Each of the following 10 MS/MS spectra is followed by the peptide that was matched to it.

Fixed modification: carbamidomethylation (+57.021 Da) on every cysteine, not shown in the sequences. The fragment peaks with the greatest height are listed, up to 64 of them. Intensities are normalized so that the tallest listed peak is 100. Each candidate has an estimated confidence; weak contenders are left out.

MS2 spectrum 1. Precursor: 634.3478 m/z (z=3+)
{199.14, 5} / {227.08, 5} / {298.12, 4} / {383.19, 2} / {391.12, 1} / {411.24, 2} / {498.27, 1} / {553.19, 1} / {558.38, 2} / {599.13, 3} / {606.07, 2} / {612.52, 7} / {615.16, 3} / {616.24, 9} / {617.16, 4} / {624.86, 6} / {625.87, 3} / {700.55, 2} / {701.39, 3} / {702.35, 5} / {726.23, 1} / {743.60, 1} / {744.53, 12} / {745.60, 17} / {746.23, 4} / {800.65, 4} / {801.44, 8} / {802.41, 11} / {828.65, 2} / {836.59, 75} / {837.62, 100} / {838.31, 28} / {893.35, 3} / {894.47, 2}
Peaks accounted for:
y(12)++: 702.35
y(14)++: 802.41
y(15)++: 837.62
b(2)+: 227.08
b(3)+: 298.12
b(4)+: 411.24
b(5)+: 498.27
a(2)+: 199.14
y(6)+ or y(13)++: 745.60
Possible peptides: {"LIALSIDSVEDHLAWSK(+4.03)": 0.90}
Modified residues: a SILAC label on K17
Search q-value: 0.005
Taxon: Homo sapiens

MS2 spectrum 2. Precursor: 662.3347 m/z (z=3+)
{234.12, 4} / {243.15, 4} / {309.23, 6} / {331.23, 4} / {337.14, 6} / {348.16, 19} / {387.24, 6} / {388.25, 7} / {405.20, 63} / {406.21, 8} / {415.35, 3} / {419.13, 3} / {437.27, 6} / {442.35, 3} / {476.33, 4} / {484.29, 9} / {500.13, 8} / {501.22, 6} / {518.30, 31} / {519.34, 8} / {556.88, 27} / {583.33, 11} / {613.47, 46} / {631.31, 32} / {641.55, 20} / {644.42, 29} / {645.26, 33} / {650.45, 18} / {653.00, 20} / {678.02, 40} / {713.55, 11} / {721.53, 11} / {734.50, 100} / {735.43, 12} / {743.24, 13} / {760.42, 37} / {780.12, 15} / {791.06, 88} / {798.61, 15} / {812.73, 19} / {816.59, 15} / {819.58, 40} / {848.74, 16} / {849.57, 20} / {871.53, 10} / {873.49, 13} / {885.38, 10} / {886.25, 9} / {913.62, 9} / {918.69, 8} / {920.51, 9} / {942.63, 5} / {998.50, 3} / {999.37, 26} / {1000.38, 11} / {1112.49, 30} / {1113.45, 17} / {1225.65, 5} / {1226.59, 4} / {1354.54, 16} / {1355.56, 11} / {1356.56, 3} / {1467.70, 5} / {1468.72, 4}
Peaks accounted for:
y(2)+: 234.12
y(3)+: 348.16
y(4)+: 405.20
y(5)+: 518.30
y(6)+: 631.31
y(7)+: 760.42
y(8)+: 873.49
y(8)++: 437.27
b(2)+: 337.14
b(3)+: 484.29
b(4)+: 583.33
b(8)+: 999.37
b(9)+: 1112.49
b(9)++: 556.88
b(10)+: 1225.65
b(10)++: 613.47
b(11)+: 1354.54
b(11)++: 678.02
b(12)+: 1467.70
b(12)++: 734.50
b(13)++: 791.06
b(14)++: 819.58
y(3)-NH3+: 331.23
y(4)-H2O+: 387.24
y(4)-NH3+: 388.25
a(2)+: 309.23
y(4)+ isotope: 406.21
y(5)+ isotope: 519.34
b(8)+ isotope: 1000.38
b(9)+ isotope: 1113.45
b(10)+ isotope: 1226.59
b(11)+ isotope: 1355.56
b(12)+ isotope: 1468.72
Possible peptides: {"(+26.02)-FYFVGDEDLLEIIGNSK": 0.85, "other": 0.15}
Modified residues: an acetaldehyde adduct on the N-terminus
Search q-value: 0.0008
Taxon: Homo sapiens

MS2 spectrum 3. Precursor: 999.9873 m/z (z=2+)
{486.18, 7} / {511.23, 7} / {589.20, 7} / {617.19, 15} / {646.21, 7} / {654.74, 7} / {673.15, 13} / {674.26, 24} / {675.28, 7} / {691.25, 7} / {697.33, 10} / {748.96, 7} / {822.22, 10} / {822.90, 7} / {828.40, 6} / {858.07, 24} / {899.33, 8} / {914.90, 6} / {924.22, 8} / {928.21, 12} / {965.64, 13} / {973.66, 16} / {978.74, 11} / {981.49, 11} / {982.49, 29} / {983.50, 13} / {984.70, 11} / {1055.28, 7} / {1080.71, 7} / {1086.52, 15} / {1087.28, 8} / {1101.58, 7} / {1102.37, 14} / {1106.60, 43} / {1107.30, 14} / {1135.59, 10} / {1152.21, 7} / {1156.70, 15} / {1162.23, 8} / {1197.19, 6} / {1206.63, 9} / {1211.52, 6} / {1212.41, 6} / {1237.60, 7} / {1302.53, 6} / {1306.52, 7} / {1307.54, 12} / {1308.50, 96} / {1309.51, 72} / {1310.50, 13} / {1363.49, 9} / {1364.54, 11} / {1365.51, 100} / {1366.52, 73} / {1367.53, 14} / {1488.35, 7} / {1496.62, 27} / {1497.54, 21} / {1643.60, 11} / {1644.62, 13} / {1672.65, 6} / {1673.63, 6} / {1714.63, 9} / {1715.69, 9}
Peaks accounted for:
y(5)+: 511.23
y(6)+: 697.33
y(7)+: 828.40
y(8)+: 899.33
y(11)+: 1211.52
y(12)+: 1308.50
y(12)++: 654.74
y(13)+: 1365.51
y(14)+: 1496.62
y(14)++: 748.96
y(15)+: 1643.60
y(15)++: 822.22
y(16)+: 1714.63
y(16)++: 858.07
b(7)+: 691.25
b(13)+: 1302.53
b(16)+: 1672.65
b(5)-NH3+: 486.18
b(6)-NH3+: 617.19
b(7)-H2O+: 673.15
b(7)-NH3+: 674.26
b(7)-NH3+ isotope: 675.28
y(12)+ isotope: 1309.51
y(13)+ isotope: 1366.52
y(14)+ isotope: 1497.54
b(16)+ isotope: 1673.63
y(16)+ isotope: 1715.69
Possible peptides: {"NGIAFMGPPSQAMWALGDK(+8.01)": 0.99}
Modified residues: a heavy SILAC label on K19
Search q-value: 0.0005
Taxon: Homo sapiens

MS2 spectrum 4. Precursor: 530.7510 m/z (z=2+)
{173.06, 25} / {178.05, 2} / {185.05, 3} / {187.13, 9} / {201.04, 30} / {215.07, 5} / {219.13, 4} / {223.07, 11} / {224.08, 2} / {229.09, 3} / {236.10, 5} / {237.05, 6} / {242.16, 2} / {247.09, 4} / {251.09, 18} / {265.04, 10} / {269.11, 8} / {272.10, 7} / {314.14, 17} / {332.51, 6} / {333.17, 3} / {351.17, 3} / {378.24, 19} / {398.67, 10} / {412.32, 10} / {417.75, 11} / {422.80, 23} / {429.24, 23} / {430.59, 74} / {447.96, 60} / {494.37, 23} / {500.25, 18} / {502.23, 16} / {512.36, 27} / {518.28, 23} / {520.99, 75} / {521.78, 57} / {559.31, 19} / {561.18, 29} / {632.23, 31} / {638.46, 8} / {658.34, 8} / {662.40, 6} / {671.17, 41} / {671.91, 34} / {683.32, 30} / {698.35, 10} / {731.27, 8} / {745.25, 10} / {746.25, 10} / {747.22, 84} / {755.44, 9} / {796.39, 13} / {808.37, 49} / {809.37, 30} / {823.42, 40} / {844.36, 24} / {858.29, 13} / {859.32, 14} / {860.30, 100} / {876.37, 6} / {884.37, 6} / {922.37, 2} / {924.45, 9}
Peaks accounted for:
y(1)+: 185.05
y(2)+: 272.10
y(4)+: 561.18
y(5)+: 632.23
y(6)+: 747.22
y(7)+: 860.30
y(7)++: 430.59
b(2)+: 201.04
b(3)+: 314.14
b(4)+: 429.24
b(5)+: 500.25
b(8)+: 876.37
b(8)-H2O+: 858.29
a(2)+: 173.06
Possible peptides: {"SLLDACESR(+10.01)": 0.99}
Modified residues: a heavy SILAC label on R9
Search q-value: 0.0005
Taxon: Homo sapiens

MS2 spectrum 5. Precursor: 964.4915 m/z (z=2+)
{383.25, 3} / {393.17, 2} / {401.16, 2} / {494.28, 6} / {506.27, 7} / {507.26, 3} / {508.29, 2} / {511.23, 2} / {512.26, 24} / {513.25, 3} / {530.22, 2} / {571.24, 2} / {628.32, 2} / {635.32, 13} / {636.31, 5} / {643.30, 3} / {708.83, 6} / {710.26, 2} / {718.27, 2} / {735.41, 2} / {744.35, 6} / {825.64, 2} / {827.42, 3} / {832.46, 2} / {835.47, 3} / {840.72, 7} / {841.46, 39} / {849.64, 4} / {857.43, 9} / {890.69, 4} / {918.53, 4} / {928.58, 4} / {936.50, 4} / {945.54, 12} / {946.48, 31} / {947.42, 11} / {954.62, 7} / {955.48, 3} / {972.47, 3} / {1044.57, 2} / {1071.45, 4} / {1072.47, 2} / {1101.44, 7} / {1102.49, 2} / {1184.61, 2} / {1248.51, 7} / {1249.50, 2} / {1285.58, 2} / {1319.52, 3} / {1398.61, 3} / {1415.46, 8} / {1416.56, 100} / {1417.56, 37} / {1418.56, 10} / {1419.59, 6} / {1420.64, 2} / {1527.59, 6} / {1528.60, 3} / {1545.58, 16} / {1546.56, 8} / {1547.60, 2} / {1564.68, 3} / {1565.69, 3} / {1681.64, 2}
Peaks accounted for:
y(3)+: 401.16
y(4)+: 530.22
y(5)+: 643.30
y(6)+: 744.35
y(7)+: 857.43
y(8)+: 972.47
y(9)+: 1101.44
y(10)+: 1248.51
y(11)+: 1319.52
y(12)+: 1416.56
y(12)++: 708.83
y(13)+: 1545.58
y(14)++: 841.46
b(3)+: 383.25
b(4)+: 512.26
b(7)+: 827.42
b(9)+: 1071.45
b(10)+: 1184.61
b(11)+: 1285.58
b(4)-H2O+: 494.28
b(4)+ isotope: 513.25
b(9)+ isotope: 1072.47
y(9)+ isotope: 1102.49
y(10)+ isotope: 1249.50
y(12)+ isotope: 1417.56
y(13)+ isotope: 1546.56
Possible peptides: {"FVK(+8.01)EPAFEDITLESER(+10.01)": 0.99}
Modified residues: a heavy SILAC label on K3 and a heavy SILAC label on R16
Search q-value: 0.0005
Taxon: Homo sapiens

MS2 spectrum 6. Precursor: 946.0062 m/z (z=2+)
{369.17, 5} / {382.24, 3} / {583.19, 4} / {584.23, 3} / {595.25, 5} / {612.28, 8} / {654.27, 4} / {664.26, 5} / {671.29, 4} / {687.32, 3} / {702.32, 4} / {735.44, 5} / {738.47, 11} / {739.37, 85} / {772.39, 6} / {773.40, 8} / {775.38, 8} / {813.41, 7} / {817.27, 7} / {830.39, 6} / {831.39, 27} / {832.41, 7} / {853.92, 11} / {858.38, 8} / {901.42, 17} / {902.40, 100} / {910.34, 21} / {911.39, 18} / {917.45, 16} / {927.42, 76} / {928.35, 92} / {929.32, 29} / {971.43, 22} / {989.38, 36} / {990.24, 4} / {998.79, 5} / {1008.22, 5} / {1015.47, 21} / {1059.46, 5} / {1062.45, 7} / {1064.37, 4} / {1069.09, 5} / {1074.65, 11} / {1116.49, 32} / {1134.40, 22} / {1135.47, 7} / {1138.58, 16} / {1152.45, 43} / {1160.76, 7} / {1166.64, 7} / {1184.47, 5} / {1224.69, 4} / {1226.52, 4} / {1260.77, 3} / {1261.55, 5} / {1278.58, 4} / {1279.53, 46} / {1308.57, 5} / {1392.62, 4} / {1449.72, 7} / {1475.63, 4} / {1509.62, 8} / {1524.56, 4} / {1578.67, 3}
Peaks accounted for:
y(3)+: 382.24
y(6)+: 739.37
y(7)+: 902.40
y(8)+: 1015.47
y(9)+: 1116.49
y(10)+: 1279.53
y(11)+: 1392.62
y(12)+: 1449.72
y(13)+: 1578.67
y(14)++: 853.92
b(6)+: 612.28
b(7)+: 775.38
b(9)+: 989.38
b(10)+: 1152.45
b(13)+: 1509.62
y(10)-H2O+: 1261.55
b(6)-NH3+: 595.25
b(8)-H2O+: 858.38
b(9)-H2O+: 971.43
b(10)-H2O+: 1134.40
b(9)+ isotope: 990.24
Possible peptides: {"LAQEGIYTLYPFINSR(+6.02)": 0.99}
Modified residues: a heavy SILAC label on R16
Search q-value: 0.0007
Taxon: Homo sapiens

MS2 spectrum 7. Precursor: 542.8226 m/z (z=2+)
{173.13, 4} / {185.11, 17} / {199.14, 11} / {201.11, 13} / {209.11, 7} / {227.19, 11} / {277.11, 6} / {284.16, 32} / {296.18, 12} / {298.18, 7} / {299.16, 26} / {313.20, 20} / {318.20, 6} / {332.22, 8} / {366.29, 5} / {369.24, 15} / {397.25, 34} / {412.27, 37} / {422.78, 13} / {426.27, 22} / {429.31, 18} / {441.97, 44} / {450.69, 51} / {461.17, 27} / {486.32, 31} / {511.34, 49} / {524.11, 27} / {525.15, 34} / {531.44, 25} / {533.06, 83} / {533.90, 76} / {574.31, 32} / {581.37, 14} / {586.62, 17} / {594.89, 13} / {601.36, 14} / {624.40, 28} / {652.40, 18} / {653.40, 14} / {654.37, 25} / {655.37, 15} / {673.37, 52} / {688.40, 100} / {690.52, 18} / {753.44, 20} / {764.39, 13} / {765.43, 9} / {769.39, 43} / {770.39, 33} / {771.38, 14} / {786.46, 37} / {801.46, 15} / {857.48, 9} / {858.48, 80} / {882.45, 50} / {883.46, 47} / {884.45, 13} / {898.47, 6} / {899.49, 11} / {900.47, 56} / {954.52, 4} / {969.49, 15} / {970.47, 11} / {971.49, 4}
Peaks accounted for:
y(2)+: 299.16
y(3)+: 412.27
y(4)+: 511.34
y(5)+: 624.40
y(6)+: 753.44
y(7)+: 900.47
y(7)++: 450.69
b(3)+: 332.22
b(4)+: 461.17
b(5)+: 574.31
b(6)+: 673.37
b(7)+: 786.46
b(8)-H2O+: 882.45
y(1)+ or b(2)+: 185.11
Possible peptides: {"AIFEIVLNR(+10.01)": 0.99}
Modified residues: a heavy SILAC label on R9
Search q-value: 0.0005
Taxon: Homo sapiens

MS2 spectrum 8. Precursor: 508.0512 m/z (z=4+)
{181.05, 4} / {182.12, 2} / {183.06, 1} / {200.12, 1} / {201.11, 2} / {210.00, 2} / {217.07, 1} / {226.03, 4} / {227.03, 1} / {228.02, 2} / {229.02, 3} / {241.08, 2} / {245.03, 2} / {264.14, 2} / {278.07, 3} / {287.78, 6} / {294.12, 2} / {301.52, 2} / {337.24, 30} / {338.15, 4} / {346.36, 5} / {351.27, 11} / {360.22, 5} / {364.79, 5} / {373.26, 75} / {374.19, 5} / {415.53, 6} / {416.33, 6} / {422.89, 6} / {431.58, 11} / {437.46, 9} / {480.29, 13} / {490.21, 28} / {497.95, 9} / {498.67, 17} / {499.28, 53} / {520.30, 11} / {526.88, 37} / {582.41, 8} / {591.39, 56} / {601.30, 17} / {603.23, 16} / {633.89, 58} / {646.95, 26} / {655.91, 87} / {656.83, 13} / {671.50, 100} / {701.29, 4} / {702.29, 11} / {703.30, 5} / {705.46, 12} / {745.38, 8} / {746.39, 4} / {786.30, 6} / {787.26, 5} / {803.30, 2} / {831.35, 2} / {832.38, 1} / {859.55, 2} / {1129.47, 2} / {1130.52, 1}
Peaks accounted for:
y(1)+: 181.05
y(2)+: 294.12
y(4)+: 520.30
y(6)+: 745.38
y(6)++: 373.26
y(8)++: 498.67
y(9)++: 526.88
y(10)++: 591.39
y(11)++: 655.91
y(12)++: 705.46
b(3)+: 360.22
y(10)-H2O++: 582.41
y(11)-H2O++: 646.95
b(5)-NH3+: 603.23
b(6)-NH3+: 702.29
b(8)-H2O++: 480.29
b(11)-H2O++: 633.89
b(15)-H2O++: 859.55
b(6)-NH3+ isotope: 703.30
y(6)+ isotope: 746.39
Possible peptides: {"QVK(+4.03)PYVEEGLHPQIIIR(+6.02)": 0.99}
Modified residues: a SILAC label on K3 and a heavy SILAC label on R17
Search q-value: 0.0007
Taxon: Homo sapiens

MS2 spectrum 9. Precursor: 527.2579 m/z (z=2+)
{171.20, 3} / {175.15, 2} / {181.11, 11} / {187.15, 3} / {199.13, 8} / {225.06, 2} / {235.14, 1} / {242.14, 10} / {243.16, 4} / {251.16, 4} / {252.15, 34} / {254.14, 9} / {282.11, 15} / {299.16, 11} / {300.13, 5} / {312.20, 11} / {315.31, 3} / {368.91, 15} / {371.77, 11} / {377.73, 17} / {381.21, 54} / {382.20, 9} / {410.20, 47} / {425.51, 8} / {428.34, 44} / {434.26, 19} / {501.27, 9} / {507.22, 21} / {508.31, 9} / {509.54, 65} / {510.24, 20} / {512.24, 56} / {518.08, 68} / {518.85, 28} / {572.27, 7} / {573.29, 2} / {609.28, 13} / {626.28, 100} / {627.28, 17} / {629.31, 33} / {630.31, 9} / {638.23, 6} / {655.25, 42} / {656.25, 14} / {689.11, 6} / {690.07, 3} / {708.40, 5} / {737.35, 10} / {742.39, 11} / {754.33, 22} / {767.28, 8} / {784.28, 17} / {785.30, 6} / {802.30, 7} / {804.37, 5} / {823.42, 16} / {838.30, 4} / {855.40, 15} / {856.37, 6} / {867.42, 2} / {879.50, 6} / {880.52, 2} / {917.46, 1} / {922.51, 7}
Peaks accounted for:
y(1)+: 181.11
y(2)+: 252.15
y(3)+: 381.21
y(4)+: 512.24
y(5)+: 626.28
y(6)+: 754.33
y(6)++: 377.73
y(7)+: 867.42
y(7)++: 434.26
b(2)+: 187.15
b(3)+: 300.13
b(4)+: 428.34
b(7)+: 802.30
y(2)-NH3+: 235.14
y(5)-NH3+: 609.28
y(6)-NH3+: 737.35
b(3)-H2O+: 282.11
b(4)-H2O+: 410.20
b(6)-H2O+: 655.25
b(7)-H2O+: 784.28
b(8)-H2O+: 855.40
precursor-H2O++: 518.08
y(3)+ isotope: 382.20
y(5)+ isotope: 627.28
Possible peptides: {"EGLQNMEAR(+6.02)": 0.99}
Modified residues: a heavy SILAC label on R9
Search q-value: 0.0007
Taxon: Homo sapiens

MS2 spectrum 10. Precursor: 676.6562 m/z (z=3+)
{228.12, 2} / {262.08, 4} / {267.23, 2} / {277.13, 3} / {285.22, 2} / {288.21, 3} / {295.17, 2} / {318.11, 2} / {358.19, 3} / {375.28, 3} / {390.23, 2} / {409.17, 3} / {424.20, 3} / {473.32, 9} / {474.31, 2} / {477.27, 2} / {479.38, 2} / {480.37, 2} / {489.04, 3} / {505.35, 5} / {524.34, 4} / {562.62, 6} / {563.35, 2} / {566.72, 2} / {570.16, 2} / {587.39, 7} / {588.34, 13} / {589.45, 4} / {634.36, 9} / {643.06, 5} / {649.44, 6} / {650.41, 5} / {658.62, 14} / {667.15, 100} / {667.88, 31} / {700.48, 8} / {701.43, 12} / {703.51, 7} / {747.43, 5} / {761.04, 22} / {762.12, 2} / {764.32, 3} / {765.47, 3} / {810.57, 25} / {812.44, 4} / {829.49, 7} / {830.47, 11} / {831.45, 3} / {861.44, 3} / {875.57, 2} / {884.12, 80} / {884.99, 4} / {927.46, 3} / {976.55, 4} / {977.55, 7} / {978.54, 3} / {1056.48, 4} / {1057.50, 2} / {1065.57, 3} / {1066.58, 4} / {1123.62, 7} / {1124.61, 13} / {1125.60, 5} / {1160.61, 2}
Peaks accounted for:
y(4)+: 524.34
y(11)++: 703.51
y(12)++: 761.04
y(13)++: 810.57
y(14)++: 884.12
b(2)+: 262.08
b(8)++: 505.35
Possible peptides: {"TCFVDCLIEQTHPEIR(+10.01)": 0.90}
Modified residues: a heavy SILAC label on R16
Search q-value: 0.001
Taxon: Homo sapiens

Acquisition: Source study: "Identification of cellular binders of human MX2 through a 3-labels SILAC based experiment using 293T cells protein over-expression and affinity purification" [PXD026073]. Material from Homo sapiens was analysed. The digestion used trypsin. The spectra were recorded on LTQ Orbitrap Velos. Expect fragment mass errors of up to 0.5 m/z.